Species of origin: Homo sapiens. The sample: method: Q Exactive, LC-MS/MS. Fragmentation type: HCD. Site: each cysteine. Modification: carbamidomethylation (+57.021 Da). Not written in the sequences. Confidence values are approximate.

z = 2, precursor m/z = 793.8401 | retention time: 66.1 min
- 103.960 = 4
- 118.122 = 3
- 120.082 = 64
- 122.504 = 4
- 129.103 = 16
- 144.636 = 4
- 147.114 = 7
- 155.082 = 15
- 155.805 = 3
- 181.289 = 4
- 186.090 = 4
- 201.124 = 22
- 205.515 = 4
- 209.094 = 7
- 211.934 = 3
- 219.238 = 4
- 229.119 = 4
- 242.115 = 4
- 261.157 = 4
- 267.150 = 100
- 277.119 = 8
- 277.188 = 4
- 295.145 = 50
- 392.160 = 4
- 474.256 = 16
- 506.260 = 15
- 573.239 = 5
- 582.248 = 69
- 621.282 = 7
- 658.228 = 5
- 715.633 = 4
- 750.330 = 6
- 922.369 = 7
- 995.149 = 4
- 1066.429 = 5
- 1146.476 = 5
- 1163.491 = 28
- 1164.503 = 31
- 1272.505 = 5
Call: FFEPGSGDEN(deam)GTSNK - almost certain
Theoretical neutral mass: 1585.6532 Da; Precursor error: +7.8 ppm; Matched intensity: 80%; Order not shown by the fragments: G5-S6, G7-D8, G11-S13
Annotation: 120.082 -> imm. F; 129.103 -> y1-H2O; 147.114 -> y1; 155.082 -> internal PG; 242.115 -> internal PGS; 261.157 -> y2; 267.150 -> a2; 277.119 -> internal FE; 295.145 -> b2; 506.260 -> y5; 573.239 -> y12-H2O++; 582.248 -> y12++; 621.282 -> y6; 750.330 -> y7; 922.369 -> y9; 1066.429 -> y11; 1146.476 -> y12-NH3; 1163.491 -> y12; 1164.503 -> y12 13C